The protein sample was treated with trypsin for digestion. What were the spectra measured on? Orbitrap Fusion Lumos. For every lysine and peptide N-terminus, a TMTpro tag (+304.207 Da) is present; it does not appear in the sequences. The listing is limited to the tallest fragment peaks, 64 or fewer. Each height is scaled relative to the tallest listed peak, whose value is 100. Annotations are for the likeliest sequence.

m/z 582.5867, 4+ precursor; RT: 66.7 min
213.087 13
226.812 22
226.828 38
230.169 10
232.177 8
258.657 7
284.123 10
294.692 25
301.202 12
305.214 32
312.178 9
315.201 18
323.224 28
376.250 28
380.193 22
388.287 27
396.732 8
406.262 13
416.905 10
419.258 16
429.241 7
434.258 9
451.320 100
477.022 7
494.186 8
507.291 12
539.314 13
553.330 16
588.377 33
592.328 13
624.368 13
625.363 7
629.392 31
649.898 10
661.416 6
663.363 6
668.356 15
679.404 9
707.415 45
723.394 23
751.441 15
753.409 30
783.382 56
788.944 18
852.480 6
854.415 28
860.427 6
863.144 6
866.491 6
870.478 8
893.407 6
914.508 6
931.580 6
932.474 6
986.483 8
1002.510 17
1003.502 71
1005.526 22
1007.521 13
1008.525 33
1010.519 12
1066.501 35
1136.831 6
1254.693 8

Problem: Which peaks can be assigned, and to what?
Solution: 451.320 is y1, 588.377 is y2, 294.692 is y2 2+, 751.441 is y3, 914.508 is y4, 852.480 is y8 2+, 406.262 is b1, 553.330 is b2, 624.368 is b3, 753.409 is b4, 866.491 is b5, 649.898 is b6 2+, 707.415 is b7 2+, 788.944 is b8 2+, 870.478 is b9 2+, 661.416 is int(IKD), 305.214 is cleaved tag

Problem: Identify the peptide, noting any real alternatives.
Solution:
1) TFAEIKDYYHK: 99%

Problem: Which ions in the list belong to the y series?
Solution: y1, y2, y3, y4 and y8.

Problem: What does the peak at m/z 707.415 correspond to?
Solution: The ion b7 2+ accounts for m/z 707.415: the first 7 residues (TFAEIKD), charge 2+.

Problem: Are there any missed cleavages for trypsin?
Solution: Number missed: 1, directly after K6.

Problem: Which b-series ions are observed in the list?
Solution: b1, b2, b3, b4, b5, b6, b7, b8 and b9.